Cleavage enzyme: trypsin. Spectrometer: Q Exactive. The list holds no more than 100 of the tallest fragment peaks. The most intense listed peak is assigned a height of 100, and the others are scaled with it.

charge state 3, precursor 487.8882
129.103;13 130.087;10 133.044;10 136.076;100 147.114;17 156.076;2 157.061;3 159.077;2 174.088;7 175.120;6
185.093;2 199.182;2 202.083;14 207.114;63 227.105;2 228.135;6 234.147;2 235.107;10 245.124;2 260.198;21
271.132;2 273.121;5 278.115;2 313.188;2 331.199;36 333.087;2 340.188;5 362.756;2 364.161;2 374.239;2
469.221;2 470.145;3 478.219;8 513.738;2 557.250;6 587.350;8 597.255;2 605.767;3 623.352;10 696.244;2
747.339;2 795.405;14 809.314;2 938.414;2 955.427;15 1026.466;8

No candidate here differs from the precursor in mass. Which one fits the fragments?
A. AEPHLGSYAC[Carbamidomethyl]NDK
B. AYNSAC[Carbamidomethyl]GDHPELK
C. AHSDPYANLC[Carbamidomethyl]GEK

Answer: B, AYNSAC[Carbamidomethyl]GDHPELK. The matched b and y ions number 1 for A, 10 for B and 1 for C.

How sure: 99%
Peak annotations: 147.11 = y1, 260.20 = y2, 623.35 = y5, 795.41 = y7, 955.43 = y8, 478.22 = y8^2, 1026.47 = y9, 513.74 = y9^2, 557.25 = y10^2, 235.11 = b2, 129.10 = y1-H2O, 130.09 = y1-NH3, 938.41 = y8-NH3, 469.22 = y8-H2O^2, 605.77 = y11-NH3^2, 207.11 = a2, 159.08 = internal-SA, 174.09 = internal-NS-CO, 202.08 = internal-NS, 227.11 = internal-PE, 273.12 = internal-NSA, 278.12 = internal-YN, 333.09 = internal-C[Carbamidomethyl]GD, 340.19 = internal-PEL, 364.16 = internal-HPE, 470.15 = internal-C[Carbamidomethyl]GDH, 133.04 = immonium C(cam), 136.08 = immonium Y